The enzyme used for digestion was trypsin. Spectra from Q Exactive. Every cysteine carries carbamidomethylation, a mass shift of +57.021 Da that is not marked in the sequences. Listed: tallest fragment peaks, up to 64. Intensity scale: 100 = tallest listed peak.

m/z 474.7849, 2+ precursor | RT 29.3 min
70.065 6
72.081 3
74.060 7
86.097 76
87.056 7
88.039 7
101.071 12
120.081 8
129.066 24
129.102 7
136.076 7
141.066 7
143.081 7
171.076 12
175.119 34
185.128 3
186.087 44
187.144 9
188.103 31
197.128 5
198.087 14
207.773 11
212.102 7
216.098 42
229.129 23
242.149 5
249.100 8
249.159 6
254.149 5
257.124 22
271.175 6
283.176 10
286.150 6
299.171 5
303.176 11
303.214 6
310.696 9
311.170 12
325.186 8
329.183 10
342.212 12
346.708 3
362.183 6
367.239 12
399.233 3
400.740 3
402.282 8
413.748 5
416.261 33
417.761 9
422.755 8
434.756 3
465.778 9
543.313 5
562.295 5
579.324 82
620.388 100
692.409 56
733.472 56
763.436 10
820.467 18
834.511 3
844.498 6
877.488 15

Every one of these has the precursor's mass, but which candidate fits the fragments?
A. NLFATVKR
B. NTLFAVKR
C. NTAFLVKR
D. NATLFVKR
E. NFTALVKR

Answer: B
Matched b and y ions stand at 5 for A, 11 for B, 8 for C, 6 for D and 5 for E.

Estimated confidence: 99%
Fragment matches: Imm-V (72.081), Imm-T (74.060), Imm-L/I (86.097), a1 (87.056), Imm-F (120.081), y1 (175.119), a2 (188.103), b2-H2O (198.087), b2 (216.098), y2 (303.214), y5++ (310.696), b3-H2O (311.170), b3 (329.183), y6++ (367.239), y3 (402.282), y7++ (417.761), p-H2O++ (465.778), y5 (620.388), y6 (733.472), y7 (834.511)
Apparently also in the isolation window: AGGALYLQR (2+, m/z 474.77): b2 (129.066), b3 (186.087), b4 (257.124), y2 (303.176), y3 (416.261), y4 (579.324), y5 (692.409), y7 (820.467), y8 (877.488)